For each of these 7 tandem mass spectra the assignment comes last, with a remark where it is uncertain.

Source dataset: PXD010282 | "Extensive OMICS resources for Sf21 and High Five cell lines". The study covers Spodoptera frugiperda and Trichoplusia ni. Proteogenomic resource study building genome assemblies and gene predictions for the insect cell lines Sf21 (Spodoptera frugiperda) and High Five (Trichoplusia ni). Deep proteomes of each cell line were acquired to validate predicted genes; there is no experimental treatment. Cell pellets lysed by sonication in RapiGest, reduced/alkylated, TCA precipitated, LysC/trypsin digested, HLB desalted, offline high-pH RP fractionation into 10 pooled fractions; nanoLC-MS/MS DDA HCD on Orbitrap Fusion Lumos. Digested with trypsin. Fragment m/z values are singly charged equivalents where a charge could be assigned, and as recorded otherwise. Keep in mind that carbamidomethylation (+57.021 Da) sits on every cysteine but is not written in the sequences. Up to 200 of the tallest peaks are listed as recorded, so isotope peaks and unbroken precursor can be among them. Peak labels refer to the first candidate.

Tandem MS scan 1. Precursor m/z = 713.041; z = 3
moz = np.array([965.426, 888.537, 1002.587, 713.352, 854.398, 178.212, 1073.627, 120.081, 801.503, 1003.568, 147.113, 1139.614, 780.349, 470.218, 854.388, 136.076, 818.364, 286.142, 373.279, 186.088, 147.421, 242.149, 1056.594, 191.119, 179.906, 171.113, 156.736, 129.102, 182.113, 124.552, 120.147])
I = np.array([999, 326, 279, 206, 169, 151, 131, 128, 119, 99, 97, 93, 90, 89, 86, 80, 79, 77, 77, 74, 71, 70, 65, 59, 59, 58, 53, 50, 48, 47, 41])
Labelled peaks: y1 at 147.113; y3 at 373.279; y7 at 801.503; y8 at 888.537; y9 at 1002.587; y10 at 1073.627; b4 at 470.218; b6 at 780.349; b8 at 965.426; y1-18 at 129.102; y10-17 at 1056.594; VA internal at 171.113; GQ internal at 186.088; F immonium at 120.081; Y immonium at 136.076
Leading candidate: FGQHFYGQVANSSDILLLK
Conf.: 0.99
Could also be: none in contention
Explained intensity: 65% | Taxon: Trichoplusia ni | Precursor neutral mass: 2136.101 Da | Stretches of unproven order: F1-H4, F5-Y6, G7-Q8, S13-L16

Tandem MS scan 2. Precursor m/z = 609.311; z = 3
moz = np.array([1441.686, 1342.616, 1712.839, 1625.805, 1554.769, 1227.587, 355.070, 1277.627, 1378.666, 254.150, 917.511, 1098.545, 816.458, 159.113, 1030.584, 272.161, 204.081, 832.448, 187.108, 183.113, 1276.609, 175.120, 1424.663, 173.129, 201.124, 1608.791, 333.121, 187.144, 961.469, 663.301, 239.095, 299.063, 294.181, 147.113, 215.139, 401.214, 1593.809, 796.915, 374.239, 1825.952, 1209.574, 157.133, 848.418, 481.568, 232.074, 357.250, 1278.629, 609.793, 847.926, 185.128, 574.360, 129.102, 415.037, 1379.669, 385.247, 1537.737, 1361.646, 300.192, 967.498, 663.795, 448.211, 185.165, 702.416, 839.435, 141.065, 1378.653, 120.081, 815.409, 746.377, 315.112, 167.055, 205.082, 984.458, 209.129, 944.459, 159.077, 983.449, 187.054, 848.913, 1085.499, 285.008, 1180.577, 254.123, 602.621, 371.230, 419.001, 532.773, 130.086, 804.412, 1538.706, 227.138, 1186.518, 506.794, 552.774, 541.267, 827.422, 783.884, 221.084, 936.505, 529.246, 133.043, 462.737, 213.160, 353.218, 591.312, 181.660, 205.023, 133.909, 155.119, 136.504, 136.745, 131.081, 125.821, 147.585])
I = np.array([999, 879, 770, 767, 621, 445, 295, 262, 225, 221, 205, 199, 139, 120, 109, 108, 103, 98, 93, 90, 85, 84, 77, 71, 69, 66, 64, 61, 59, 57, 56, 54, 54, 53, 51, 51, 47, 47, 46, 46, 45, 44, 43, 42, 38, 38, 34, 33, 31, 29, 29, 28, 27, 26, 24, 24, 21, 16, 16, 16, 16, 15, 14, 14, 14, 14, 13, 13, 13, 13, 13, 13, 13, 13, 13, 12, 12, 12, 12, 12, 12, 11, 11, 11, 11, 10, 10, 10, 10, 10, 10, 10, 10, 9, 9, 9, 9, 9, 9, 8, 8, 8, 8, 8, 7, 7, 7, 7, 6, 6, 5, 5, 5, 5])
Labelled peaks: y1 at 175.120; y3 at 401.214; y7 at 832.448; y9 at 1098.545; y10 at 1227.587; y11 at 1342.616; y12 at 1441.686; y13 at 1554.769; y14 at 1625.805; y15 at 1712.839; b2 at 201.124; b3 at 272.161; b4 at 385.247; y8-17 at 944.459; y9-17^2+ at 541.267; y10-18 at 1209.574; y11-17^2+ at 663.301; y12-17 at 1424.663; y13-17 at 1537.737; y14-17 at 1608.791; y15-18^2+ at 847.926; b2-18 at 183.113; b3-18 at 254.150; b11-18^2+ at 552.774; a2 at 173.129; a4 at 357.250; SA-28 internal at 131.081; SA-18 internal at 141.065; AL-28 internal at 157.133; SA internal at 159.077; AL internal at 185.128; LV-28 internal at 185.165; LV internal at 213.160; SALV internal at 371.230; F immonium at 120.081
Leading candidate: LSALVDEHEGAFRPER
Conf.: 0.99
Could also be: none in contention
Explained intensity: 66% | Taxon: Trichoplusia ni | Precursor neutral mass: 1824.911 Da | Stretches of unproven order: H8-E9, G10-R13, P14-E15

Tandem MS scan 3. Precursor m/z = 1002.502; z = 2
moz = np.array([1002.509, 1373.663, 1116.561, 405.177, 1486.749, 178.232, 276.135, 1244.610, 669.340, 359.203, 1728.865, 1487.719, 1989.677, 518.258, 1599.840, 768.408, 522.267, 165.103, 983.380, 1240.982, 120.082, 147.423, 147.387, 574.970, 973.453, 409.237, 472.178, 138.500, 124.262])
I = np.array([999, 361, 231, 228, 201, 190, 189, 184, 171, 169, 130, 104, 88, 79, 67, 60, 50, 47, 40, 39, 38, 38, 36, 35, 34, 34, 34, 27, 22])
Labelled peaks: y3 at 359.203; y4 at 522.267; y5 at 669.340; y6 at 768.408; y9 at 1116.561; y10 at 1244.610; y11 at 1373.663; y12 at 1486.749; y13 at 1599.840; y14 at 1728.865; b2 at 276.135; b3 at 405.177; b4 at 518.258; p^2+ at 1002.509; F immonium at 120.082
Leading candidate: FQELLEQNPHVFYPSR
Conf.: 0.99
Could also be: none in contention
Explained intensity: 80% | Precursor neutral mass: 2002.989 Da | Stretches of unproven order: F1-Q2, N8-H10, P14-R16

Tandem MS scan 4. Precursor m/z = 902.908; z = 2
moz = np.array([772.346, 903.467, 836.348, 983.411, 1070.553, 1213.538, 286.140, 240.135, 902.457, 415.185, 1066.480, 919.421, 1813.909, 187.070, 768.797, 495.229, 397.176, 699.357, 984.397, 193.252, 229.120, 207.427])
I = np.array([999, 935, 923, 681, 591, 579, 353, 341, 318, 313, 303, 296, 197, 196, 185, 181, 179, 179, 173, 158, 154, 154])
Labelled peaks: y4 at 495.229; y7 at 836.348; y8 at 983.411; b2 at 187.070; b3 at 286.140; b4 at 415.185; y7-64 at 772.346; y8-64 at 919.421; y9-64 at 1066.480; b4-18 at 397.176
Leading candidate: EGVEIFFFPDESNM(ox)K
Conf.: 0.90
Could also be: none in contention
Explained intensity: 53% | Precursor neutral mass: 1803.801 Da | Stretches of unproven order: E1-G2, I5-F7, P9-E11, S12-K15

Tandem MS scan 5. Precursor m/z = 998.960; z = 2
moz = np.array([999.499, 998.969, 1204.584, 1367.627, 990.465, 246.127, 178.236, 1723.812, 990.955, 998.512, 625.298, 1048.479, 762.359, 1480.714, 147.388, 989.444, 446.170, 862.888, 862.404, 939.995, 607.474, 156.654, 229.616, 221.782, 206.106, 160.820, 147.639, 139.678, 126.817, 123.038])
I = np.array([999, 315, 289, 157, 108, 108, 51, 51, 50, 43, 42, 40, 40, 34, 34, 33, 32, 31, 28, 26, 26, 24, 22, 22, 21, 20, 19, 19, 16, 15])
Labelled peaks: y5 at 625.298; y6 at 762.359; y10 at 1204.584; y11 at 1367.627; y12 at 1480.714; y15 at 1723.812; y15^2+ at 862.404; b4 at 446.170; a2 at 246.127; p-17^2+ at 990.465; p^2+ at 998.969
Leading candidate: CIGDALYSQNLHDFTSR
Conf.: 0.90
Could also be: none in contention
Explained intensity: 44% | Taxon: Trichoplusia ni | Precursor neutral mass: 1995.905 Da | Stretches of unproven order: C1-I2, G3-D4, S8-L11, D13-R17

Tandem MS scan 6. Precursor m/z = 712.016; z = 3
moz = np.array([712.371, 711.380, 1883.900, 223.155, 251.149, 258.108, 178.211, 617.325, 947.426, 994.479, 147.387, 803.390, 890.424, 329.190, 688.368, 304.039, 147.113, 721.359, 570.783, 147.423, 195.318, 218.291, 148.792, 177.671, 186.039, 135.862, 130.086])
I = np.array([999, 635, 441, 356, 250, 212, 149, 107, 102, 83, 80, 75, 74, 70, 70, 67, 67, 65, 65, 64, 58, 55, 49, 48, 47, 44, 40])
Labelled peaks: y1 at 147.113; y7 at 721.359; y9 at 994.479; y17 at 1883.900; b2 at 251.149; b10^2+ at 570.783; y1-17 at 130.086; y6-17 at 617.325; a2 at 223.155
Leading candidate: HIHTLESGHQICSLASSEK
Conf.: 0.60
Could also be: none in contention
Precursor neutral mass: 2133.026 Da

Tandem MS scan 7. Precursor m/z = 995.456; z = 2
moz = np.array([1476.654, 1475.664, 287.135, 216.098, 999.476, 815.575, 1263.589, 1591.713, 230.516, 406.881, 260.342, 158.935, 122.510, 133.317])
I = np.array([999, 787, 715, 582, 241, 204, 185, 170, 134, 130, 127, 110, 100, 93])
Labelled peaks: y9 at 999.476; y11 at 1263.589; y13 at 1475.664; b2 at 216.098; b3 at 287.135
Leading candidate: TNALDPDYTSGFSPFAMR
Conf.: 0.90
Could also be: none in contention
Explained intensity: 55% | Taxon: Trichoplusia ni | Precursor neutral mass: 1988.897 Da | Stretches of unproven order: T1-N2, L4-D5, P6-D7, Y8-T9, S10-R18